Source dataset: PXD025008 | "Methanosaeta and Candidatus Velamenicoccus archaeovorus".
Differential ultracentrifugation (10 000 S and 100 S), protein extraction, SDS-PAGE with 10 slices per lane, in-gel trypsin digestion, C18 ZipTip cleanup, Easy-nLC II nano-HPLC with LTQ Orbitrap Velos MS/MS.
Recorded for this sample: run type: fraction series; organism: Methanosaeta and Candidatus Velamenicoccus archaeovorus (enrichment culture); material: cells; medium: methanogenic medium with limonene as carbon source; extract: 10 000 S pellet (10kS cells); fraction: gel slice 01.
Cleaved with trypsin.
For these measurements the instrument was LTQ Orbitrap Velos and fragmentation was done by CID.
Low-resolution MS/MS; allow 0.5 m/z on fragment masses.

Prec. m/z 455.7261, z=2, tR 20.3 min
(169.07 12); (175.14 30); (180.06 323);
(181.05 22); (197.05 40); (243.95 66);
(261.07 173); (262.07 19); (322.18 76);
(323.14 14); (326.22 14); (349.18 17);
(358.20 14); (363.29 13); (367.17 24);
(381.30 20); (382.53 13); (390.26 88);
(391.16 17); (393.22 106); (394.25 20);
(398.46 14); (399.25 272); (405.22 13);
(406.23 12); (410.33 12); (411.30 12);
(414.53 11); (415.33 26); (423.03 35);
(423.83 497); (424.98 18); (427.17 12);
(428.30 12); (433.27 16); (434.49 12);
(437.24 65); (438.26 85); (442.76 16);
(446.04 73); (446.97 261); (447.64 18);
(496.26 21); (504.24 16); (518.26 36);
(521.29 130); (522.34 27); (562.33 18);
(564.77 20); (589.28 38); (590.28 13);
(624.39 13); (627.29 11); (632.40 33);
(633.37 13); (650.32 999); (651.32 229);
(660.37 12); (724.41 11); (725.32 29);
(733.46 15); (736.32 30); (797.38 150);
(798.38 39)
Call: IM[Oxidation]EQAFR (0.99)
Mods: oxidation on M2
Chemical formula: C39H63N11O12S
Precursor mass error: -0.2 ppm
Explained intensity: 62%
Cleavages seen: 6 of 6
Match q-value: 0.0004
Precursor neutral mass: 909.438 Da
Order not fixed by the main ion series: none
What each peak is: 175.14 y1; 322.18 y2; 393.22 y3; 521.29 y4; 650.32 y5; 797.38 y6; 399.25 y6^2; 261.07 b2; 390.26 b3; 518.26 b4; 589.28 b5; 736.32 b6; 632.40 y5-H2O; 446.97 prec-H2O^2; 391.16 b3 13C; 394.25 y3 13C; 522.34 y4 13C; 590.28 b5 13C; 633.37 y5-H2O 13C; 651.32 y5 13C; 798.38 y6 13C